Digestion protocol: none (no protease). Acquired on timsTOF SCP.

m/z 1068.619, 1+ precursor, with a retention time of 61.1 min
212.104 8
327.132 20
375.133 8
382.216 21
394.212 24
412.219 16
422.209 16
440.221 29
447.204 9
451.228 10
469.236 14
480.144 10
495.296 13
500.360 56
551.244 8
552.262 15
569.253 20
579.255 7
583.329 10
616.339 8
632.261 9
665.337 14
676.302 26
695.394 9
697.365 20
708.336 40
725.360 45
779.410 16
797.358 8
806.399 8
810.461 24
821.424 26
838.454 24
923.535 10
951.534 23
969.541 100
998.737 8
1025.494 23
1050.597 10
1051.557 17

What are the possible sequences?
1. (-17.03)-QQSIERLLV, probability 99%

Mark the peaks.
m/z 500.36: y4
m/z 725.36: b6
m/z 708.34: b6-NH3
m/z 440.22: b4
m/z 821.42: b7-NH3
m/z 838.45: b7
m/z 810.46: a7
m/z 951.53: b8
m/z 697.37: a6
m/z 327.13: b3
m/z 569.25: b5
m/z 1051.56: precursor-NH3
m/z 422.21: b4-H2O
m/z 412.22: a4
m/z 923.54: a8
m/z 1050.60: precursor-H2O
m/z 212.10: a2
m/z 551.24: b5-H2O

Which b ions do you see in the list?
b3, b4, b5, b6, b7 and b8.

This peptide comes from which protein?
NHP2-like protein 1 (SNU13, P55769), residues 120 to 128.

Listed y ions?
y4.